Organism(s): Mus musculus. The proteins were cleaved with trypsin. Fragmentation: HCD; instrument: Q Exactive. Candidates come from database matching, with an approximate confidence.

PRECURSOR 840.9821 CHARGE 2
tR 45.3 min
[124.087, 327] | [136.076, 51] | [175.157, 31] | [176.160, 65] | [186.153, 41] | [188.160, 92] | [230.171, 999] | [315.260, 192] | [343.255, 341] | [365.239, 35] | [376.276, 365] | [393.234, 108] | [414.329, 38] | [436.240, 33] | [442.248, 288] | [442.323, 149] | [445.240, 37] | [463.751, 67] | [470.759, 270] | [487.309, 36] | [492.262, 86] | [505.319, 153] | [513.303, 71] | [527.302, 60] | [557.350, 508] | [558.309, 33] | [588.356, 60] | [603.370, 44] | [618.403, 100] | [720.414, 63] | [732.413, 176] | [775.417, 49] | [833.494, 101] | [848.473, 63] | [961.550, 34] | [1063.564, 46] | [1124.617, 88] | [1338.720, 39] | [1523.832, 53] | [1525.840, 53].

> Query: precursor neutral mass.
1679.950 Da, from (m/z − 1.00728) × 2.

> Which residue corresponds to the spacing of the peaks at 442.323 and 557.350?
Delta = 115.027; match: aspartate (D) (residue mass 115.027).

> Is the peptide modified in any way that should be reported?
Yes. On the peptide: a TMT 6/10/11-plex tag on the N-terminus and a TMT 6/10/11-plex tag on K10.

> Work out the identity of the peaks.
136.08 = immonium Y, 230.17 = tag ion, 315.26 = a1, 343.26 = b1, 376.28 = y1, 414.33 = a2, 442.32 = b2, 487.31 = y2-H2O, 505.32 = y2, 557.35 = b3, 618.40 = y3, 720.41 = b4, 833.49 = y5, 848.47 = b5, 961.55 = y6, 1063.56 = b7, 1124.62 = y7, 1338.72 = y9

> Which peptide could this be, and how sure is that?
(+229.16)-LVDYQSQLEK(+229.16)
Estimated probability: 99%

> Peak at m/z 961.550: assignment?
m/z 961.550 is due to y6, that is, the last 6 residues (QSQLEK), charge 1+.

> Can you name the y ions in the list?
y1, y2, y3, y5, y6, y7 and y9.

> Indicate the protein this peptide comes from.
Utrophin (Utrn, E9Q6R7), residues 1099 to 1108.